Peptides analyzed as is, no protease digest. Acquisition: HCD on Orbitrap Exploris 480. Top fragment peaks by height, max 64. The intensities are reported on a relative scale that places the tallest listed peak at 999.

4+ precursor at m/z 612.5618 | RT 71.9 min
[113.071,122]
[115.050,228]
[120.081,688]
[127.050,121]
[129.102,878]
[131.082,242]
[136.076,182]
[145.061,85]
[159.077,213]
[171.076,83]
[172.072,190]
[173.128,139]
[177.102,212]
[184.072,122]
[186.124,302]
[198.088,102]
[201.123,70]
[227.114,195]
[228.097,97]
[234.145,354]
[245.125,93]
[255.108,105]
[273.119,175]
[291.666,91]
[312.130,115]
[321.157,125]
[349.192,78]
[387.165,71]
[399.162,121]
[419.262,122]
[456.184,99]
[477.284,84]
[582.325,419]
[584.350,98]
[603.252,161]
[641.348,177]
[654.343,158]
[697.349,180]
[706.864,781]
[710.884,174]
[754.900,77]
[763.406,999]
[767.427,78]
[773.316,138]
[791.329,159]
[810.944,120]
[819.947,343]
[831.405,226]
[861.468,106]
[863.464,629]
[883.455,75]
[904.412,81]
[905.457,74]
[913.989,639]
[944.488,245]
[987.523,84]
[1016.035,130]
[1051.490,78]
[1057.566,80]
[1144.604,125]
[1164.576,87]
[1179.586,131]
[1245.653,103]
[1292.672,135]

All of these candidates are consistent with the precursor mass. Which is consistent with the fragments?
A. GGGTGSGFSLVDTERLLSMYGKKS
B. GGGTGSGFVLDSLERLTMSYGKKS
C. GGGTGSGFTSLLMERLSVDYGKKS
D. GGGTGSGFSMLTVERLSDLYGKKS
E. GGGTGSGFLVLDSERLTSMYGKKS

Answer: C (GGGTGSGFTSLLMERLSVDYGKKS). Compare the matched b and y ions: 10 for A, 10 for B, 17 for C, 10 for D and 10 for E.

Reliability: confident, 99%
Fragment matches: 115.05 b2; 120.08 Imm-F; 127.05 internal-GS-18; 131.08 internal-GT-28; 136.08 Imm-Y; 145.06 internal-GS; 159.08 internal-GT; 172.07 b3; 173.13 internal-SL-28; 186.12 internal-GK; 201.12 internal-SL; 234.15 y2; 245.13 a4; 255.11 b4-18; 273.12 b4; 291.67 y5^2; 312.13 b5-18; 399.16 b6-18; 419.26 y4; 456.18 b7-18; 477.28 internal-YGKK; 582.33 y5; 603.25 b8-18; 641.35 y11^2; 697.35 y6; 706.86 y12^2; 754.90 y13-17^2; 763.41 y13^2; 791.33 b10-18; 810.94 y14-18^2; 819.95 y14^2; 863.46 y15^2; 883.46 y8; 904.41 b11-18; 913.99 y16^2; 987.52 y17^2; 1016.04 y18^2